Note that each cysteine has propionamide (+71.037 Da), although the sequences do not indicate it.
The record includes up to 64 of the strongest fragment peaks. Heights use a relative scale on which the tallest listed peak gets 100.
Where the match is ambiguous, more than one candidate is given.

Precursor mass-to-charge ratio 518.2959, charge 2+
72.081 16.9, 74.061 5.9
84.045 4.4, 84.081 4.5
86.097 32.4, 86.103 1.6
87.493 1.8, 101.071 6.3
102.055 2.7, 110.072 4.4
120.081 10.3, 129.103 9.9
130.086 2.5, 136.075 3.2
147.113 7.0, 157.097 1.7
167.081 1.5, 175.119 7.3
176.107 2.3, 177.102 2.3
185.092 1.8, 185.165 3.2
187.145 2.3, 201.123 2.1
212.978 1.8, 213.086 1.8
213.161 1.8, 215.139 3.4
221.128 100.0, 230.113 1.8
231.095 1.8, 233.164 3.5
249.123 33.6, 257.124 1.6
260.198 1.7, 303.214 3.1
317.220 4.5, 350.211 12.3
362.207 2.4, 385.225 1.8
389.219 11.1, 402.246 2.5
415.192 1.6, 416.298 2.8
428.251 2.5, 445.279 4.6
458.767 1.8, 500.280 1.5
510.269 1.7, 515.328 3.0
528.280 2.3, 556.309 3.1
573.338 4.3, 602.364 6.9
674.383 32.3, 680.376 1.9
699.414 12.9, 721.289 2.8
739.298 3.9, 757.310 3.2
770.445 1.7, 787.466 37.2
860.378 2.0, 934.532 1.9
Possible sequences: {"TFITQQGIK": "almost certain, 99%"}
Mods: none
Calculated mass: 1034.5760 Da
Mass error: +1.2 ppm
Bond coverage: 8 of 8
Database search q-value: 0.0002
Precursor neutral mass: 1034.577 Da
Stretches of unproven order: none
Labelled peaks:
147.113	y1 +K
260.198	y2 +I
317.220	y3 +G
445.279	y4 +Q
573.338	y5 +Q
674.383	y6 +T
787.466	y7 +I
934.532	y8 +F
249.123	b2 +TF
362.207	b3 +I
129.103	y1-H2O
130.086	y1-NH3
428.251	y4-NH3
556.309	y5-NH3
770.445	y7-NH3
458.767	y8-H2O 2+
74.061	a1
221.128	a2
187.145	int. IT-CO
215.139	int. IT
230.113	int. TQ
257.124	int. QQ
415.192	int. TQQG
84.045	Q-NH3 immonium
84.081	K-NH3 immonium
86.097	L/I immonium
101.071	Q immonium
120.081	F immonium

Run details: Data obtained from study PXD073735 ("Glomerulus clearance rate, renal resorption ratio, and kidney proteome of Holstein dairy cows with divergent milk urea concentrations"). Sample from Bos taurus. The sample: strain: German Holstein; material: kidney cortex and medulla; medium: total mixed ration, 15% crude protein. Peptides were produced with trypsin as the protease. Tandem mass spectra were obtained on Q Exactive HF.